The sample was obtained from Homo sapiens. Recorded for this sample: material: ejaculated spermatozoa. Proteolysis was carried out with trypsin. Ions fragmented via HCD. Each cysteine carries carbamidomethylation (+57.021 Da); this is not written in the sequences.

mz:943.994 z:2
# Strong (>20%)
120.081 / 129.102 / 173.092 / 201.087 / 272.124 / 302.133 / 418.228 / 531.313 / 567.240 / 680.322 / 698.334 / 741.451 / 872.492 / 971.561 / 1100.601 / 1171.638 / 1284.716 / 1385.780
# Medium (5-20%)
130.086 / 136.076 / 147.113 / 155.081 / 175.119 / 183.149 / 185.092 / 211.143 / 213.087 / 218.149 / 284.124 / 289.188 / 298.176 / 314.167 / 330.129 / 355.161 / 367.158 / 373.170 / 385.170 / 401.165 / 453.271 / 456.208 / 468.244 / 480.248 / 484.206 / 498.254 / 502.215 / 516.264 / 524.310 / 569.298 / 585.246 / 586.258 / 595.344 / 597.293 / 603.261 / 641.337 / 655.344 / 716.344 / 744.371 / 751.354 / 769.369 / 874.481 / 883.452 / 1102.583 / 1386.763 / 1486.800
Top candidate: AEAETTLAEVMPILEAAK - 0.99
Molecular formula: C82H139N19O29S
Backbone bonds with an ion: 15 of 17
Protein's organism: Homo sapiens
Marked peaks:
m/z 129.102: y1-H2O
m/z 130.086: y1-NH3
m/z 147.113: y1
m/z 173.092: a2
m/z 183.149: internal PI-CO
m/z 201.087: b2
m/z 211.143: internal PI
m/z 218.149: y2
m/z 272.124: b3
m/z 284.124: internal AET-H2O
m/z 289.188: y3
m/z 302.133: internal AET
m/z 330.129: internal EAE
m/z 373.170: a4
m/z 401.165: b4
m/z 418.228: y4
m/z 453.271: internal PILE
m/z 484.206: b5-H2O
m/z 502.215: b5
m/z 524.310: internal PILEA
m/z 531.313: y5
m/z 585.246: b6-H2O
m/z 595.344: internal PILEAA
m/z 603.261: b6
m/z 698.334: b7-H2O
m/z 716.344: b7
m/z 741.451: y7
m/z 769.369: b8-H2O
m/z 872.492: y8
m/z 971.561: y9
m/z 1100.601: y10
m/z 1171.638: y11
m/z 1284.716: y12
m/z 1385.780: y13
m/z 1486.800: y14